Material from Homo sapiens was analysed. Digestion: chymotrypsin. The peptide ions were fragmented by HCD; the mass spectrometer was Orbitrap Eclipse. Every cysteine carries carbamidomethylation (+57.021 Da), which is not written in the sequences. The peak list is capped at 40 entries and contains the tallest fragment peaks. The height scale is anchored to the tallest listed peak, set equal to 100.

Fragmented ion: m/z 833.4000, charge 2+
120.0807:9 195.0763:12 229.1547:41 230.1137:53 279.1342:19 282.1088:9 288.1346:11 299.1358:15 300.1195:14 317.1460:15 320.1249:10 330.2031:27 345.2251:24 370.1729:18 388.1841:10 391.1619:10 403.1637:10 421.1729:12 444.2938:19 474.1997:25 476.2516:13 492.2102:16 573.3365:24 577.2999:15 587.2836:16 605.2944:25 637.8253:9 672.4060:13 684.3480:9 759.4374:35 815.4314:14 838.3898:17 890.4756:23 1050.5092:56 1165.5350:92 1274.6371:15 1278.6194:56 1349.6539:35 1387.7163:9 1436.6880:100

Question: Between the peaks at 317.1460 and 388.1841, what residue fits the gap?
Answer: The distance between the peaks is 71.0381, which fits the residue mass of alanine (A), 71.0371.

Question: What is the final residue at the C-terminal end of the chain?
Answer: L/I, leucine or isoleucine.

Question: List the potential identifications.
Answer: TQSALDCMSVEVGRL
Confidence in the match: 0.99

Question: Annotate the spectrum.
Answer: 345.2251 y3 +GRL | 444.2938 y4 +V | 573.3365 y5 +E | 672.4060 y6 +V | 759.4374 y7 +S | 890.4756 y8 +M | 1050.5092 y9 +C | 1165.5350 y10 +D | 1278.6194 y11 +L | 1349.6539 y12 +A | 1436.6880 y13 +S | 230.1137 b2 +TQ | 317.1460 b3 +S | 388.1841 b4 +A | 299.1358 b3-H2O | 300.1195 b3-NH3 | 370.1729 b4-H2O

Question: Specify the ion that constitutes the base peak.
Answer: m/z 1436.6880: y13, the last 13 residues (SALDCMSVEVGRL), charge 1+.

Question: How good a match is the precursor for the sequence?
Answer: Computed m/z 833.4004, giving -0.4 ppm error.

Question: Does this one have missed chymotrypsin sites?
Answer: The peptide has 1, after L5.

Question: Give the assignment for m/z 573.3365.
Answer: Peak at m/z 573.3365, assigned y5: the last 5 residues (EVGRL), charge 1+.